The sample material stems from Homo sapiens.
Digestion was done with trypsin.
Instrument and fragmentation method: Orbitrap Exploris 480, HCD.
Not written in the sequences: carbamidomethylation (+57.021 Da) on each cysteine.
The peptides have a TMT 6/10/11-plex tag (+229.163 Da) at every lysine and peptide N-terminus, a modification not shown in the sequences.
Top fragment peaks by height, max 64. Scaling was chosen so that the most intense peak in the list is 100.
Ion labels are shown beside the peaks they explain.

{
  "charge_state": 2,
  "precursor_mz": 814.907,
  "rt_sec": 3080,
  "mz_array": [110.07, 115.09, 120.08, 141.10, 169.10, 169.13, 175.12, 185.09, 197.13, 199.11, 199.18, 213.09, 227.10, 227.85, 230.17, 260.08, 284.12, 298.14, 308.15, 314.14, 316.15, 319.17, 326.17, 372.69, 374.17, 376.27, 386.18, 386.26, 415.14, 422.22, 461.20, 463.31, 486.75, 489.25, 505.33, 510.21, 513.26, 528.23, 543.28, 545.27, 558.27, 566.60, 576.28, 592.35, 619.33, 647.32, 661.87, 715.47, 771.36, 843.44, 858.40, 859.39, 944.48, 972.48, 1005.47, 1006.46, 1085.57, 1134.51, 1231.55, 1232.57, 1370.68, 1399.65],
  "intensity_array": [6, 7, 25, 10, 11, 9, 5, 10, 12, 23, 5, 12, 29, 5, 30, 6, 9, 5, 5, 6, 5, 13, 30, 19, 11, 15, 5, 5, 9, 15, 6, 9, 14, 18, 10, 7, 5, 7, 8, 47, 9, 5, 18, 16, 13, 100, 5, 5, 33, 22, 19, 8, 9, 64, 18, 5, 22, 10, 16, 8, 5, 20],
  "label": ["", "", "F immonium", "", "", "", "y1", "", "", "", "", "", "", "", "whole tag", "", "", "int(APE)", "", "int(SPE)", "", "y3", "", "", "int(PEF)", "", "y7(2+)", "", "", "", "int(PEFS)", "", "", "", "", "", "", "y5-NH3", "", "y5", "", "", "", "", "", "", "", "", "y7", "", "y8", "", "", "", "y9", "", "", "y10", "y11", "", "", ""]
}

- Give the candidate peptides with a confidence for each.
  PAPEFSPEPESGR, 0.99

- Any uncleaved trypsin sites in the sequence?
  Missed cleavages: none.